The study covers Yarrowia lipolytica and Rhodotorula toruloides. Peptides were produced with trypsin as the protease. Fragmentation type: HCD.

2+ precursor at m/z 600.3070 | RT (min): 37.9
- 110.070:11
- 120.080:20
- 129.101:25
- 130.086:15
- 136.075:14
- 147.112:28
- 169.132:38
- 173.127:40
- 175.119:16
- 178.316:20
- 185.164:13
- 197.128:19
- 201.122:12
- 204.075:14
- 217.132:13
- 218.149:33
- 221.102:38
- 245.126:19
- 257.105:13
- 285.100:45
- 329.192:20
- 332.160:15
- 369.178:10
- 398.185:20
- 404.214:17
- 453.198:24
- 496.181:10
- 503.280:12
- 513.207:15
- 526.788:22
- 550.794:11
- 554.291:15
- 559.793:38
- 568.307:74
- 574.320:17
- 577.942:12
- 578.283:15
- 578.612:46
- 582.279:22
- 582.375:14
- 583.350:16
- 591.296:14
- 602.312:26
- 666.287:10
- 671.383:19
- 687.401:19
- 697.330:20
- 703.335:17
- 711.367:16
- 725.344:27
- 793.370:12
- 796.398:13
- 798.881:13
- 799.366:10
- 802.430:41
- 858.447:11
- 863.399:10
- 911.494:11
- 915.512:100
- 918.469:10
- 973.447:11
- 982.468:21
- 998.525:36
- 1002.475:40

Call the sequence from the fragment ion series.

Given a precursor m/z of 600.3070 and a charge of 2+, the neutral mass equals 1198.599 Da.

y series, read from the C-terminus, starting from water plus a proton (19.018):
y1 147.112: +128.094 = K
y2 218.149: +71.037 = A
y 404.214: +186.065 = a gap that may be W, or A + D, or E + G (this step gives no order)
y 503.280: +99.066 = V
y 574.320: +71.040 = A
y 687.401: +113.081 = L/I
y 802.430: +115.029 = D
y 915.512: +113.082 = L/I
Interval from the last y ion to the full peptide (MH+): 284.09 = a gap that may be H + M(+15.99) (this step gives no order)

b ladder as read from the N-terminus, with a proton (1.007) as the base:
b2 285.100: +284.093 = a gap that may be H + M(+15.99) (this step gives no order)
b3 398.185: +113.085 = L/I
b4 513.207: +115.022 = D
b6 697.330: +184.123 = a gap that may be A + L/I (this step gives no order)
b7 796.398: +99.068 = V
b 982.468: +186.070 = a gap that may be W, or A + D, or E + G (this step gives no order)
From the final b ion to the whole peptide (MH+ minus water): 199.13 = a gap that may be A + K (this step gives no order)

Putting the steps together: {284.093}LDLAV{186.070}AK. This is not a full sequence. Any L could be I.

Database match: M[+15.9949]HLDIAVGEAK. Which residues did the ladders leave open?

284.093: M[+15.9949]H, 284.094 by calculation
186.070: GE, 186.064 by calculation
Its calculated mass is 1198.602 Da, and the precursor gives 1198.599.

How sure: confident
Peaks accounted for: immonium H = 110.07, y1-H2O = 129.10, y1-NH3 = 130.09, y1 = 147.11, y2-NH3 = 201.12, y2 = 218.15, b2-CH4SO = 221.10, a2 = 257.11, b2 = 285.10, b3 = 398.19, y4 = 404.21, y5 = 503.28, b4 = 513.21, y10 2+ = 526.79, prec-CH4SO 2+ = 568.31, y6 = 574.32, prec-H2O 2+ = 591.30, y7 = 687.40, b6 = 697.33, b7 = 796.40, y8 = 802.43, y9 = 915.51, b9-CH4SO = 918.47, b9 = 982.47